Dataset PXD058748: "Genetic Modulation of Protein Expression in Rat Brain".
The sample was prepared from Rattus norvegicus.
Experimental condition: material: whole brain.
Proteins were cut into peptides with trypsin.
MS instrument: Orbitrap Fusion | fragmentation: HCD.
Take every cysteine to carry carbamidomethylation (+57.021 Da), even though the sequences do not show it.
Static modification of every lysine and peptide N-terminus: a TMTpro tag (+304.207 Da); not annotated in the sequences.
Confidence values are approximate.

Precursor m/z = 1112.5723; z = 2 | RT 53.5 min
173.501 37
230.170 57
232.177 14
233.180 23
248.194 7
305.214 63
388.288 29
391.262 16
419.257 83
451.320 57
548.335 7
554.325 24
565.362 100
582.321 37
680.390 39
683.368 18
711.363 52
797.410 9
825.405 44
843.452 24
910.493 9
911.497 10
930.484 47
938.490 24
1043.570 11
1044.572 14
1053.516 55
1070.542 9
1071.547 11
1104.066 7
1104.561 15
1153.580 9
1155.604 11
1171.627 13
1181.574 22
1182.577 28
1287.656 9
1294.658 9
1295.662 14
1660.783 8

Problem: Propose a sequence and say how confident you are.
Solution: NYENLDQLSYDNK, 0.99

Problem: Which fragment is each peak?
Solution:
* 451.32 = y1
* 565.36 = y2
* 680.39 = y3
* 843.45 = y4
* 930.48 = y5
* 1043.57 = y6
* 1171.63 = y7
* 419.26 = b1
* 582.32 = b2
* 711.36 = b3
* 825.41 = b4
* 938.49 = b5
* 1053.52 = b6
* 1181.57 = b7
* 1294.66 = b8
* 548.34 = y2-NH3
* 391.26 = a1
* 554.33 = a2
* 683.37 = a3
* 797.41 = a4
* 910.49 = a5
* 1153.58 = a7
* 1104.07 = precursor-NH3++
* 305.21 = whole tag
* 911.50 = a5 isotope
* 1044.57 = y6 isotope
* 1104.56 = precursor-NH3++ isotope
* 1182.58 = b7 isotope
* 1295.66 = b8 isotope

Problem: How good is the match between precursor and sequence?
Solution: From the calculated m/z, 1112.5725, an error of -0.2 ppm follows.